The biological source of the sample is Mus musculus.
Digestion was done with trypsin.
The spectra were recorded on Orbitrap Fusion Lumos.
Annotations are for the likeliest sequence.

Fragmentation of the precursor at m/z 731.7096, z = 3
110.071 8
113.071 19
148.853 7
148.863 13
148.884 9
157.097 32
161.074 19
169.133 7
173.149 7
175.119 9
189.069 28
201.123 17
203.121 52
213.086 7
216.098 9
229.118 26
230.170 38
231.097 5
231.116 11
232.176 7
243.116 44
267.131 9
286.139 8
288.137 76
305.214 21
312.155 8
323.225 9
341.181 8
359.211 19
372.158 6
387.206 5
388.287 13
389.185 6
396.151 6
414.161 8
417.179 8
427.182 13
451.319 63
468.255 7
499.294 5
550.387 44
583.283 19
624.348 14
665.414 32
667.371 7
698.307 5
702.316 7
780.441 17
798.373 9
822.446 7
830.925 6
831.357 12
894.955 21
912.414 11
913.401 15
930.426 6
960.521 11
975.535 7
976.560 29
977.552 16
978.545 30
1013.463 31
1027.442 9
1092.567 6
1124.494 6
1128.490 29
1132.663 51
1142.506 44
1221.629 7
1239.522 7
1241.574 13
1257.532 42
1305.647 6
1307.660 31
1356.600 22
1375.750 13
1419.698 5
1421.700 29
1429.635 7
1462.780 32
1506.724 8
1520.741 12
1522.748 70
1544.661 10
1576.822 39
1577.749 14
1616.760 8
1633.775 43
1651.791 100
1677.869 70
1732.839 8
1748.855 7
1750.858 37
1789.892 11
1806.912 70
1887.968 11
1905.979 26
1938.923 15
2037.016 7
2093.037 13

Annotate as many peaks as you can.
157.097: b(2), 288.137: b(3), 305.214: tag ion, 312.155: internal-PVD, 359.211: a(4), 387.206: b(4), 417.179: internal-GMVE, 427.182: internal-PVDD, 451.319: y(1), 468.255: internal-DRPV, 550.387: y(2), 624.348: y(8)^2, 665.414: y(3), 780.441: y(4), 830.925: y(12)-NH3^2, 894.955: y(13)-H2O^2, 976.560: y(6), 1132.663: y(7), 1375.750: y(9), 1462.780: y(10), 1576.822: y(11), 1677.869: y(12), 1789.892: y(13)-NH3, 1806.912: y(13), 1887.968: y(14)-H2O, 1905.979: y(14), 2037.016: y(15)

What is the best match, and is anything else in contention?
{"VGMVETNSQDRPVDDVK(tmtpro)": "99%"}

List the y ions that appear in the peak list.
y1, y2, y3, y4, y6, y7, y8, y9, y10, y11, y12, y13, y14 and y15.

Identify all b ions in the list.
b2, b3 and b4.

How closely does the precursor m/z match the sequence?
Calculated m/z 731.7095 implies an error of +0.1 ppm.

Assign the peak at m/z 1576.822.
Identity of m/z 1576.822: y(11) - the last 11 residues (NSQDRPVDDVK), charge 1+.